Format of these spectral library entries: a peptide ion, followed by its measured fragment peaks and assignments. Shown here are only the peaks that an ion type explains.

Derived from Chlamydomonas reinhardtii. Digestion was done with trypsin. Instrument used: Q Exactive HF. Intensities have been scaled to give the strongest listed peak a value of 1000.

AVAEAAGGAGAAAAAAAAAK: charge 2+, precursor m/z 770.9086
102.055 / 16 immonium E
143.118 / 43 a2
147.113 / 84 y1
171.113 / 88 b2
218.151 / 43 y2
242.150 / 120 b3
272.124 / 179 int. AEA
343.162 / 176 int. AEAA
371.191 / 115 b4
431.259 / 238 y5
442.228 / 185 b5
502.301 / 182 y6
573.336 / 196 y7
843.466 / 594 y11
1028.546 / 1000 y14
Confidence in the match: almost certain

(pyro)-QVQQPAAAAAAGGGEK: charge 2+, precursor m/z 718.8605
129.102 / 24 y1-18
147.112 / 10 y1
257.124 / 28 int. QQ
339.165 / 138 b3
356.192 / 32 int. VQQ
447.220 / 46 y5
467.226 / 54 b4
485.750 / 24 y12(2+)
518.257 / 51 y6
589.293 / 77 y7
660.332 / 86 y8
731.369 / 123 y9
802.402 / 81 y10
873.441 / 63 y11
970.497 / 1000 y12
1087.513 / 95 b13-17
Confidence in the match: almost certain

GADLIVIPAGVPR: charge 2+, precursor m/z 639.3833
175.119 / 16 y1
244.093 / 89 b3
255.145 / 24 y2-17
272.172 / 23 y2
325.187 / 23 int. PAGV
329.181 / 76 a4
342.205 / 17 int. DLI
357.176 / 87 b4
442.266 / 28 a5
470.260 / 46 b5
569.329 / 46 b6
596.350 / 608 y6
709.432 / 351 y7
808.504 / 1000 y8
921.587 / 428 y9
Confidence in the match: almost certain

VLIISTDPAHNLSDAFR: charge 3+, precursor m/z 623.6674
110.072 / 11 immonium H
120.081 / 25 immonium F
175.119 / 27 y1
213.160 / 72 b2
322.187 / 77 y2
393.222 / 49 y3
564.285 / 149 y10(2+)
708.369 / 1000 y6
959.461 / 117 y8
1430.662 / 332 y13
Confidence in the match: almost certain